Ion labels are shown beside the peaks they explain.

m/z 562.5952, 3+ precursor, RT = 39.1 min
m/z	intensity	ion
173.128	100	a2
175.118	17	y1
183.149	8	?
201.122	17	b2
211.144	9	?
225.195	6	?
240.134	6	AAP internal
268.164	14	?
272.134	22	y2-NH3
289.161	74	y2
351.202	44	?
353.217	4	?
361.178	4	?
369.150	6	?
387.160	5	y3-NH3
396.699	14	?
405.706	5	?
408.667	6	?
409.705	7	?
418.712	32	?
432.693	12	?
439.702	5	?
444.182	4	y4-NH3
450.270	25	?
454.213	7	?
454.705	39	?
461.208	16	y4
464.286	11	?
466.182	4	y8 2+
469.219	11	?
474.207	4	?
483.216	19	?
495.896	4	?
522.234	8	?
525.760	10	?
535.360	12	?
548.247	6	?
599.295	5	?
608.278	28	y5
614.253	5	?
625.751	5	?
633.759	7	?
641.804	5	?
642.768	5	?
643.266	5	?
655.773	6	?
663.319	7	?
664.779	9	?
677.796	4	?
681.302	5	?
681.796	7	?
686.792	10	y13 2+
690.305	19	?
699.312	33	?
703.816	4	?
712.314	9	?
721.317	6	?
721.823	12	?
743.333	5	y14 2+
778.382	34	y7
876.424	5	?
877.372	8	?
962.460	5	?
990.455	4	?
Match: SILTAAPTDGLFGDNR plus a calcium ion in place of two protons (+37.947 Da), site not determined 90%
Protein match: NH(3)-dependent NAD(+) synthetase (Fjoh_1792, A5FJ01)
Protein positions: 189-204

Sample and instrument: The specimen is from Flavobacterium johnsoniae UW101. Peptides were produced with trypsin as the protease. Data acquired on Orbitrap Fusion Lumos.